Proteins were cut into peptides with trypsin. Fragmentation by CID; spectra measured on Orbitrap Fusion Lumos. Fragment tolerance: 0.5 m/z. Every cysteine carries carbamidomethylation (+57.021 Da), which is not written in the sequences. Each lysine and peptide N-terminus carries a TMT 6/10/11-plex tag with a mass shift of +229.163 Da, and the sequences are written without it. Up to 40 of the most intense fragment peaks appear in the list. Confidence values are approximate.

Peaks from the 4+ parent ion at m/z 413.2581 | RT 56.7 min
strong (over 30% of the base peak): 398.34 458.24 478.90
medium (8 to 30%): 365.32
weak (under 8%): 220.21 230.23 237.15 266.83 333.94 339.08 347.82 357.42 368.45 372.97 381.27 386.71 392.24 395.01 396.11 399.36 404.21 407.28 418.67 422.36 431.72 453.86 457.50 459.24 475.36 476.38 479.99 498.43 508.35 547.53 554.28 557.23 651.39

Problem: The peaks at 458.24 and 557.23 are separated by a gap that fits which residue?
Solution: Observed difference: 98.99. Matching residue: valine (V). Residue mass: 99.07.

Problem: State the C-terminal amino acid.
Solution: Residue: lysine (K).

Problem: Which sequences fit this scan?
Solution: IDVHLVPDRK (firm, 99%)

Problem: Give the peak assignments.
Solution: {"266.83": "y2++", "347.82": "b4++", "365.32": "y7+++", "398.34": "y8+++", "404.21": "b5++", "422.36": "y5++", "453.86": "b6++", "458.24": "b2", "459.24": "b2 isotope", "478.90": "y6++", "557.23": "b3"}

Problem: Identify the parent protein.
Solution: Complement factor H (CFH, P08603), residues 574 to 583.

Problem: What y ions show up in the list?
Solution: y2, y5, y6, y7 and y8.

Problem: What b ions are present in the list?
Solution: b2, b3, b4, b5 and b6.